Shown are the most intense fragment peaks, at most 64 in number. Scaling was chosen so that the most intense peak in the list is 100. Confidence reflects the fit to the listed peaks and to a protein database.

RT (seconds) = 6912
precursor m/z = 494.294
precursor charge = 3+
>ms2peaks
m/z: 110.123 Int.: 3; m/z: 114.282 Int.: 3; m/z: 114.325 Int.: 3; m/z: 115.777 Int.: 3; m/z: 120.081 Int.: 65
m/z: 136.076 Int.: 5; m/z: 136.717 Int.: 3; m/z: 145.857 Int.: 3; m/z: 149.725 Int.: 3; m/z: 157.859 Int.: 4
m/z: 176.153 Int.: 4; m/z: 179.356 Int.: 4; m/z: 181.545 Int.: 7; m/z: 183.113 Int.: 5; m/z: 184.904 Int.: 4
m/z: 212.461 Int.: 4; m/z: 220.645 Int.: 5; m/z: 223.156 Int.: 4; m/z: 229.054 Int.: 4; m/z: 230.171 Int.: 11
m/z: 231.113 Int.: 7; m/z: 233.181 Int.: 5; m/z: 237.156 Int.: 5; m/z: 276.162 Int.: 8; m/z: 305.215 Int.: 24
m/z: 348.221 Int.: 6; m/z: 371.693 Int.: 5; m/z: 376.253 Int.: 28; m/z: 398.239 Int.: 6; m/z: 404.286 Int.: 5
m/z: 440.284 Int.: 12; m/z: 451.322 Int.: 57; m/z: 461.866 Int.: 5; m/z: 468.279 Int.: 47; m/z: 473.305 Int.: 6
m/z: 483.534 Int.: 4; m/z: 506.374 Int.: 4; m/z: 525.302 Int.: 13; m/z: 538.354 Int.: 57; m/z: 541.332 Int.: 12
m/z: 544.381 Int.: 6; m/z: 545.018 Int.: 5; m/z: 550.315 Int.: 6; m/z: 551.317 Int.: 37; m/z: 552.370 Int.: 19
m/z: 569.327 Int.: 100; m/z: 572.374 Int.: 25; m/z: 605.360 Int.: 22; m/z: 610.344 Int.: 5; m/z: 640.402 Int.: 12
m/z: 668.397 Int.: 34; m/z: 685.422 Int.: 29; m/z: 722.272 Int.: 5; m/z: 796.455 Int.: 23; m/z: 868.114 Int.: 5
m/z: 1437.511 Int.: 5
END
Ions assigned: {"451.322": "y1+", "538.354": "y2+", "685.422": "y3+", "468.279": "b1+", "569.327": "b2+", "668.397": "b3+", "796.455": "b4+", "398.239": "y4-H2O++", "551.317": "b2-H2O+", "440.284": "a1+", "541.332": "a2+", "640.402": "a3+", "120.081": "Imm-F", "136.076": "Imm-Y", "305.215": "intact tag"}
Peptide matches: {"[TMTpro]-YTVQFSK[TMTpro]": 0.98}
Elemental formula: C57[13C]14H111N11[15N]4O18; Theoretical neutral mass: 1479.8583 Da; Explained intensity: 65%; Protein match: Cell division cycle and apoptosis regulator protein 1 (Ccar1, Q8CH18); Location: 359-365

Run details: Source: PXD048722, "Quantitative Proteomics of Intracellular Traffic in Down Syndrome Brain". The biological material was derived from Mus musculus. Sample details: strain: Ts65Dn x B6C3F1 offspring; material: cerebral cortex synaptic fraction; extract: Triton-insoluble synaptic fraction. The digest was prepared with trypsin. The mass spectrometer was Orbitrap Fusion.